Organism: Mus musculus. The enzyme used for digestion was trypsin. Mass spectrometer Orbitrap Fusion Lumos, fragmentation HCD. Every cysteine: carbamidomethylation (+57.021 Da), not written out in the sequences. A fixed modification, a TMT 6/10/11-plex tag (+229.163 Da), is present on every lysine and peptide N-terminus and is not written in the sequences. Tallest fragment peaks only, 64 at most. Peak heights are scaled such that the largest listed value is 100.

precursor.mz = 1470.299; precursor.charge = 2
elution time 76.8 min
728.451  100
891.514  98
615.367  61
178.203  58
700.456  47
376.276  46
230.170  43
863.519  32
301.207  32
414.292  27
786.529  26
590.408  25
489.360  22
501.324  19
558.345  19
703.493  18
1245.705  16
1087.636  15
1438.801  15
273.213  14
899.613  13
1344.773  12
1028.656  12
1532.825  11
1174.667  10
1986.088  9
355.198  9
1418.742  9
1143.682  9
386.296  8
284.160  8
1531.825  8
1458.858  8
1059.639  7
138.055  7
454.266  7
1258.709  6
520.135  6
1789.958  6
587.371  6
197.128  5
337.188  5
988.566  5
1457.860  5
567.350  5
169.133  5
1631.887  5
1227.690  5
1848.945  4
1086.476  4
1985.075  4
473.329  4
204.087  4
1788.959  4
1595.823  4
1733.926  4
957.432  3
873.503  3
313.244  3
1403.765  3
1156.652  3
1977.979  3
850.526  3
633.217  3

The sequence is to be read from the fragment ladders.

Precursor record: m/z 1470.299 | charge 2+ | neutral mass 2938.583 Da.

y-ion series, C-terminus onward, starting at 19.018 (water plus a proton):
y1 376.276: +357.258 = K(+229.16)
y2 489.360: +113.084 = L/I
y3 590.408: +101.048 = T
y4 703.493: +113.085 = L/I
y5 850.526: +147.033 = M(+15.99)
y 1595.823: +745.297 = a stretch that the mass alone does not identify
What remains between the final y ion and the whole peptide (MH+)? 1343.77 = a stretch that the mass alone does not identify

For the b series, read from the N-terminus and start from a proton (1.007):
b1 301.207: +300.200 = A with the terminal +229.16
b2 414.292: +113.085 = L/I
b3 501.324: +87.032 = S
b4 558.345: +57.021 = G
b5 615.367: +57.022 = G
b6 728.451: +113.084 = L/I
b7 891.514: +163.063 = Y
b8 988.566: +97.052 = P
b9 1087.636: +99.070 = V
b10 1174.667: +87.031 = S
b11 1245.705: +71.038 = A
b12 1344.773: +99.068 = V
b13 1457.860: +113.087 = L/I

b 1457.860 plus y 850.526 differs from the neutral mass plus two protons by 632.21 = a stretch that the mass alone does not identify

Combined: ALSGGLYPVSAVL<632.21>M[Oxidation]LTLK. These steps give only the mass of each gap. L stands for leucine or isoleucine, which have the same mass.

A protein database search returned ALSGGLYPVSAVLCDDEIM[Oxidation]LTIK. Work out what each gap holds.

The gap of 632.21 is C[Carbamidomethyl]DDEI, calculated 632.211.
The peptide's calculated mass is 2938.580 Da.

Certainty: near certain
Assignments:
728.451	b6
891.514	b7
615.367	b5
700.456	a6
376.276	y1
230.170	tag ion
863.519	a7
301.207	b1
414.292	b2
786.529	y5-CH4SO
590.408	y3
489.360	y2
501.324	b3
558.345	b4
703.493	y4
1245.705	b11
1087.636	b9
273.213	a1
899.613	y6-CH4SO
1344.773	b12
1028.656	y7-CH4SO
1532.825	y11-CH4SO 13C
1174.667	b10
1986.088	y16-CH4SO 13C
355.198	int. PVSA
1418.742	y10-CH4SO
1143.682	y8-CH4SO
386.296	a2
284.160	int. PVS
1531.825	y11-CH4SO
1458.858	b13 13C
1059.639	a9
454.266	int. PVSAV
1258.709	y9-CH4SO
520.135	int. CDDE
1789.958	y14-CH4SO 13C
587.371	a5
197.128	int. PV
988.566	b8
1457.860	b13
567.350	int. PVSAVL
169.133	int. PV-CO
1227.690	b11-H2O
1985.075	y16-CH4SO
473.329	a3
1788.959	y14-CH4SO
1595.823	y11
873.503	b7-H2O
1156.652	b10-H2O
850.526	y5